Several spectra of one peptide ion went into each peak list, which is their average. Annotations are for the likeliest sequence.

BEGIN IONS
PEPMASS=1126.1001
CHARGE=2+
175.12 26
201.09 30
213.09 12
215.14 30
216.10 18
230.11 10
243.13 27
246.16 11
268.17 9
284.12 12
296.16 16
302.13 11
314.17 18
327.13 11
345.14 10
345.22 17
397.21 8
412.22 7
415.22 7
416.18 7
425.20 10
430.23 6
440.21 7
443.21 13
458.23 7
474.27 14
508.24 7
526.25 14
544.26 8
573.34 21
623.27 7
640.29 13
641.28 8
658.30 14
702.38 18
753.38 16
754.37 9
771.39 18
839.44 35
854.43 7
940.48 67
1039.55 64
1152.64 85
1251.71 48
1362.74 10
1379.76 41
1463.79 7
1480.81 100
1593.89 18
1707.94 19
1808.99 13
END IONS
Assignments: 175.12 [y1] | 201.09 [internal-AE] | 215.14 [a2] | 216.10 [internal-TN] | 230.11 [internal-TQ] | 243.13 [b2] | 246.16 [y2] | 284.12 [internal-AET-H2O] | 296.16 [b3-H2O] | 302.13 [internal-AET] | 314.17 [b3] | 327.13 [internal-ETN-H2O] | 345.14 [internal-ETN] | 345.22 [y3] | 415.22 [a4] | 416.18 [internal-AETN] | 425.20 [b4-H2O] | 430.23 [internal-TNIT] | 443.21 [b4] | 458.23 [internal-ETNI] | 474.27 [y4] | 526.25 [b5-H2O] | 544.26 [b5] | 573.34 [y5] | 640.29 [b6-H2O] | 641.28 [b6-NH3] | 658.30 [b6] | 702.38 [y6] | 753.38 [b7-H2O] | 754.37 [b7-H2O+i] | 771.39 [b7] | 839.44 [y7] | 854.43 [b8-H2O] | 940.48 [y8] | 1039.55 [y9] | 1152.64 [y10] | 1251.71 [y11] | 1362.74 [y12-NH3] | 1379.76 [y12] | 1463.79 [y13-NH3] | 1480.81 [y13] | 1593.89 [y14] | 1707.94 [y15] | 1808.99 [y16]
Best candidate: ELAETNITQVIVTHEVEVAR, probability 99%
PTMs: none
Elemental formula: C97H163N27O34
Calculated monoisotopic mass: 2250.1856 Da
Matched intensity: 94%
Cleavages seen: 18 of 19

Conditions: Origin (species): Escherichia coli. Which fragmentation method? HCD.